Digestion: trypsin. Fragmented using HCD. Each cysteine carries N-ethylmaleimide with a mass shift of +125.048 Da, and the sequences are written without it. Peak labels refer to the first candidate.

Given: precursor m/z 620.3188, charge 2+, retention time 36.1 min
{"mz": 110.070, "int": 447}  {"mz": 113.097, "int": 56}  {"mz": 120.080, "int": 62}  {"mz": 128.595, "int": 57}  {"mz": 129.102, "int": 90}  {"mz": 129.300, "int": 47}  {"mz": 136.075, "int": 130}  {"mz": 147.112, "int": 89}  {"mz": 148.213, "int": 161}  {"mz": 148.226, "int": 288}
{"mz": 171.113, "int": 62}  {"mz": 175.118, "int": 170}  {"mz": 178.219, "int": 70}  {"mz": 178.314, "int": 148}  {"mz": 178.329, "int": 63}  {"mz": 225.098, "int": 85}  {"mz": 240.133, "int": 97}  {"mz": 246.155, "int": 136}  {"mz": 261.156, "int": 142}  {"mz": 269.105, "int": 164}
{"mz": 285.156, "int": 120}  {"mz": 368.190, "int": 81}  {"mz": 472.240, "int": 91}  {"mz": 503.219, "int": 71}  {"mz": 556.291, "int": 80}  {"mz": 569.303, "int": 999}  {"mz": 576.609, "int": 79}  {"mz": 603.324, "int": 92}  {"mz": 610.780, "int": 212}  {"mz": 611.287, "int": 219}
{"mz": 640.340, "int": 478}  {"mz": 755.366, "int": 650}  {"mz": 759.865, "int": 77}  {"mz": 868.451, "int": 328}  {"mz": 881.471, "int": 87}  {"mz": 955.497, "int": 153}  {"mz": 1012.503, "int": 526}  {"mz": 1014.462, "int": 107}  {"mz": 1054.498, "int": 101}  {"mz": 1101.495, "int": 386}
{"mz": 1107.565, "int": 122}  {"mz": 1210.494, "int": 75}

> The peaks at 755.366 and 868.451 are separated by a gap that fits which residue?
Subtraction gives 113.085, which matches the residue mass of leucine or isoleucine (L/I) (113.084).

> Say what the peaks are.
175.118 (y1+ +R), 569.303 (y5+), 640.340 (y6+ +A), 755.366 (y7+ +D), 868.451 (y8+ +L), 1012.503 (y10+ +GS), 556.291 (y11++ +V), 285.156 (b4+), 171.113 (AV internal)

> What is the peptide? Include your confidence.
GAVGSLDAPPAER (99%)

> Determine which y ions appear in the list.
y1, y5, y6, y7, y8, y10 and y11.

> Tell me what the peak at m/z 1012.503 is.
m/z: 1012.503 | Ion: y10+ | Description: the last 10 residues (GSLDAPPAER), charge 1+

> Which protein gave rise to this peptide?
RHTO0S07e01706g1_1 (RHTO0S_07e01706g, A0A061B6R6, Rhodotorula toruloides), residues 128 to 140; it is shared, with other genes numbering 2.